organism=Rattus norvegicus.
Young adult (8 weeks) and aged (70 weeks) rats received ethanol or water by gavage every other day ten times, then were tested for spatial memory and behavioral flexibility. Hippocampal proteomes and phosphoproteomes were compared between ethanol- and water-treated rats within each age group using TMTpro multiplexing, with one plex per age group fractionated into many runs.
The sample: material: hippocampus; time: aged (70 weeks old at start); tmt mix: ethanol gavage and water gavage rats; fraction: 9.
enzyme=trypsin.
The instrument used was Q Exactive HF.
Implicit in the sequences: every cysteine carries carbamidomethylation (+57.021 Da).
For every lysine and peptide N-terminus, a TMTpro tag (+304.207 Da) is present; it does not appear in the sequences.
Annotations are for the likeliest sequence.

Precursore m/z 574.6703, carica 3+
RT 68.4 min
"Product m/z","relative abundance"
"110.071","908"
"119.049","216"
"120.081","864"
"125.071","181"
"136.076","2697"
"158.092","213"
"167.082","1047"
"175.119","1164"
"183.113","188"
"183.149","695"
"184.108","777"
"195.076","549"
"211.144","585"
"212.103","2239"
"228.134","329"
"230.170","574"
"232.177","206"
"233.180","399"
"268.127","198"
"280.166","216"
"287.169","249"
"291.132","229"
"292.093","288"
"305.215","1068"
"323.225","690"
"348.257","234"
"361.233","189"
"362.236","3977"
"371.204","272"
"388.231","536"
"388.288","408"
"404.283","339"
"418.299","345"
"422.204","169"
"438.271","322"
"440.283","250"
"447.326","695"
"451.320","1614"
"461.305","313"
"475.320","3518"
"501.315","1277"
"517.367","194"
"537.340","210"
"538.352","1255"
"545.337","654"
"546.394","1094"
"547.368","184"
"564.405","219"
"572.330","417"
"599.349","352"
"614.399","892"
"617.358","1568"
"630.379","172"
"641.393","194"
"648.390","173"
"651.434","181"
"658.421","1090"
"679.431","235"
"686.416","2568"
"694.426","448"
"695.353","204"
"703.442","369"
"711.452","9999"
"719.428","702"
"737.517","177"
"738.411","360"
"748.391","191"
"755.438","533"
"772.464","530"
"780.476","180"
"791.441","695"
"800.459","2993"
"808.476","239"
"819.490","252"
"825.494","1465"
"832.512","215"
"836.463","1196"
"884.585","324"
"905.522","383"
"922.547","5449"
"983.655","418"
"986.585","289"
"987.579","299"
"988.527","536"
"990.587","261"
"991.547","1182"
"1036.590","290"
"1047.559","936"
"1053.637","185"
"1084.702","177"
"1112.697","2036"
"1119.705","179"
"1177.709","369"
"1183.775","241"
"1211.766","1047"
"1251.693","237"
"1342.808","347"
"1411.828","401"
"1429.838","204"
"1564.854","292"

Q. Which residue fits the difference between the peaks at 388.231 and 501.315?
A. The peaks are 113.084 apart, matching leucine or isoleucine (L/I) with residue mass 113.084.

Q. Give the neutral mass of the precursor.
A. Multiplying (m/z − 1.00728) by 3 gives a neutral mass of 1720.989 Da.

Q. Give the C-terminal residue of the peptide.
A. Residue: arginine (R).

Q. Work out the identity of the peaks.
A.
  175.12 y1+ +R
  388.23 y3+ +NV
  501.32 y4+ +I
  614.40 y5+ +L
  711.45 y6+ +P
  825.49 y7+ +N
  922.55 y8+ +P
  1036.59 y9+ +N
  362.24 b1+ +G
  686.42 b4+ +PNL
  800.46 b5+ +N
  158.09 y1-NH3+
  371.20 y3-NH3+
  694.43 y6-NH3+
  905.52 y8-NH3+
  545.34 a3+
  658.42 a4+
  772.46 a5+
  183.15 internal-PL-CO
  184.11 internal-PN-CO
  211.14 internal-PL
  212.10 internal-PN
  228.13 internal-NL
  438.27 internal-NPLI
  440.28 internal-LINV
  537.34 internal-PLINV
  305.22 whole tag

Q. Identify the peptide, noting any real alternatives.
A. GPNLNPNPLINVR, 99%

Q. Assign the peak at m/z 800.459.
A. Identity of m/z 800.459: b5+ - the first 5 residues (GPNLN), charge 1+.

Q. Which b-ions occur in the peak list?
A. b1, b4 and b5.